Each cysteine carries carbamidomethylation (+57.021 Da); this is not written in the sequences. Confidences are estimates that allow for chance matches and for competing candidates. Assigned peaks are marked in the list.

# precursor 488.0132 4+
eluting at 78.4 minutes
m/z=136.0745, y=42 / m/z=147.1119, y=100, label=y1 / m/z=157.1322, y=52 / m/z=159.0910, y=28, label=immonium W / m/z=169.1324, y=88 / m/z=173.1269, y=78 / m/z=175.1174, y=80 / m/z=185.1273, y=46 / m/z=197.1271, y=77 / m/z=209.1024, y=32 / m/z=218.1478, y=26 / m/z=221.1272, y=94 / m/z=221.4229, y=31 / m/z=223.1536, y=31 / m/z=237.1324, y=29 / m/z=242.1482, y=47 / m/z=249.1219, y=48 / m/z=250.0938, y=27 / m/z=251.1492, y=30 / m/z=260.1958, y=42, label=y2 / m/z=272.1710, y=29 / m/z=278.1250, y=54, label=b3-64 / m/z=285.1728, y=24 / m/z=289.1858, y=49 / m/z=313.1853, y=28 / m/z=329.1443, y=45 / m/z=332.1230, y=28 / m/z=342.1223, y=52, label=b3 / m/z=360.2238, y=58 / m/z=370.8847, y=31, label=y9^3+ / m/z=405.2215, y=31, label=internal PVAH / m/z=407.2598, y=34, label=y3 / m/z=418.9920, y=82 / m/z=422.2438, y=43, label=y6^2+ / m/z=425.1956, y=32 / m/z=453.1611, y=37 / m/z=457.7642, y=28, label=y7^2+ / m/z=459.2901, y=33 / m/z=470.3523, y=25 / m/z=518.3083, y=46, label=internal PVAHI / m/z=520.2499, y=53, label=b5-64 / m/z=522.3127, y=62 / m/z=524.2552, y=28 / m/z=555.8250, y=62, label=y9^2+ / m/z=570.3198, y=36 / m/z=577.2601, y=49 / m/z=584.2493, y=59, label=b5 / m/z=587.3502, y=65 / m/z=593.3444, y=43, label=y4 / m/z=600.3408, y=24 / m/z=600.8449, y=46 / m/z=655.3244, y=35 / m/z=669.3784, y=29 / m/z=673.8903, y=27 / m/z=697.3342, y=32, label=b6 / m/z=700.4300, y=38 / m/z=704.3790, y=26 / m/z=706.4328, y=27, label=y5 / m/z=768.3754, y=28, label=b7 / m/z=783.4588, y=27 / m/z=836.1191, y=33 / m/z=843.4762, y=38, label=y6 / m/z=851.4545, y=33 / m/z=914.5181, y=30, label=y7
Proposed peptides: {"M[+15.9949]GHIELAAPVAHIWFLK": "confident"}
Calculated mass: 1948.0393 Da
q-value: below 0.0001
Protein match: DNA-directed RNA polymerase subunit beta' (rpoC, A0A0K2G9J9)
Location: 102-118
Organism: Nitrospira moscoviensis
Measured neutral mass: 1948.024 Da
Stretches of unproven order: M1-H3, I4-E5, P9-V10

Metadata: Source species: Nitrospira moscoviensis. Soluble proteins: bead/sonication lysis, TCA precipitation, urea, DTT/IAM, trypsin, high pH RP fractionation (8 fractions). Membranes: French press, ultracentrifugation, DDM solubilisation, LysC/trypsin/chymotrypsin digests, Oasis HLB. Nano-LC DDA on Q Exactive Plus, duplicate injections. The sample: run type: fraction series; strain: M-1; genome: NZ_CP011801.1; material: cells; medium: NOB mineral salts medium with nitrite; setting: membrane bioreactor, steady state; extract: soluble protein fraction, high pH reversed-phase fractionated; fraction: high pH fraction 8. Digestion of the proteins employed trypsin.